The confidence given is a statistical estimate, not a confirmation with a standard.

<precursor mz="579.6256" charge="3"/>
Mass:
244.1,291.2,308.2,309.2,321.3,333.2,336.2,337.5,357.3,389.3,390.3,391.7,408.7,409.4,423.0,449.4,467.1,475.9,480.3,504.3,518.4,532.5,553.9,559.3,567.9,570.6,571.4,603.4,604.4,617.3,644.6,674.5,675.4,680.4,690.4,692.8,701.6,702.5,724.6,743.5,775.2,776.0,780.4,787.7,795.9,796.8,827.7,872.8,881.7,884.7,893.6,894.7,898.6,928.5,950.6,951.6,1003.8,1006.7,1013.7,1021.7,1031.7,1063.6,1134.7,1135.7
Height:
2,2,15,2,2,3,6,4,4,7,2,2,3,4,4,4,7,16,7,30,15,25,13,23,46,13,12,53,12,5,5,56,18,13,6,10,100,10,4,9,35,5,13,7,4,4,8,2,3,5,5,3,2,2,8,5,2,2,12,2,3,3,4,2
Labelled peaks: y3+ = 389.3, y4+ = 504.3, y5+ = 603.4, y6+ = 674.5, y7+ = 787.7, y11++ = 644.6, y12++ = 701.6, y13++ = 775.2, b2+ = 336.2, b7+ = 950.6, b7++ = 475.9, b8+ = 1063.6, b8++ = 532.5, b9+ = 1134.7, b9++ = 567.9, b10++ = 617.3, y8-NH3+ = 898.6, b5-NH3+ = 690.4, a2+ = 308.2, y3+ 13C = 390.3, y5+ 13C = 604.4, y6+ 13C = 675.4, b7+ 13C = 951.6, b9+ 13C = 1135.7
Likeliest peptide: (+57.02)-MFNEKDQLAVDTLR
Certainty: probable, 85%
Modifications: carbamidomethylation on the N-terminus | Theoretical neutral mass: 1735.8563 Da | Error: -0.8 ppm | Bond coverage: 8 of 13 | From protein: Transketolase (tkt, P66962) | Residues: 1-14 | Protein's organism: Staphylococcus aureus | Neutral mass: 1735.855 Da | Order not fixed by the main ion series: E4-Q7, T12-R14

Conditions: The analysed material came from Staphylococcus aureus subsp. aureus str. Newman. Sample conditions: strain: Newman; material: cells; medium: chemically defined medium without methionine; treatment: methionine addition after methionine deprivation; dose: 10 mM methionine. Protease for the digest: trypsin. Fragment m/z values are accurate only to about 0.5.